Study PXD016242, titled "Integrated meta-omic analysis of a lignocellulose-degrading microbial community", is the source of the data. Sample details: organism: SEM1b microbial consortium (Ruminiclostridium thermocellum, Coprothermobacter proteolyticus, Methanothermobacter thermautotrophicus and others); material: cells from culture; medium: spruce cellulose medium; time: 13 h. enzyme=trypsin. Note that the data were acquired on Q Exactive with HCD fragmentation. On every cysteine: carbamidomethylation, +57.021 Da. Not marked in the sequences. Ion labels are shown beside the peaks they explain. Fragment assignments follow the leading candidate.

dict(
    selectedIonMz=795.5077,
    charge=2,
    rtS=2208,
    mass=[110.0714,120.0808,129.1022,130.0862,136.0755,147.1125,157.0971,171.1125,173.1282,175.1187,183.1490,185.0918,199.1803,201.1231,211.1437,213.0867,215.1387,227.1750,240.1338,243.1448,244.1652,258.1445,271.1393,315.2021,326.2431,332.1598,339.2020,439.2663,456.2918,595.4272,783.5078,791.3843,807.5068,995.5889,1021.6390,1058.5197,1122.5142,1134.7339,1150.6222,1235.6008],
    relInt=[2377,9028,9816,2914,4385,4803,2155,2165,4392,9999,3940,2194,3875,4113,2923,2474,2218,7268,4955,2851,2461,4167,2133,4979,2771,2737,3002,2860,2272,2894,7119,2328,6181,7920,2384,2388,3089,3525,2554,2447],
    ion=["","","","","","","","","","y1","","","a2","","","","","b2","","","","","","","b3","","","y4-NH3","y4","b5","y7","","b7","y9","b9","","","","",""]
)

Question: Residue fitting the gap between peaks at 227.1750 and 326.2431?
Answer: The gap is 99.0681, which matches valine (V), residue mass 99.0684.

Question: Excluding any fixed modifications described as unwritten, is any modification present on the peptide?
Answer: Nope.

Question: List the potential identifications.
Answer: ILVLRPDLTIPIAR, 99%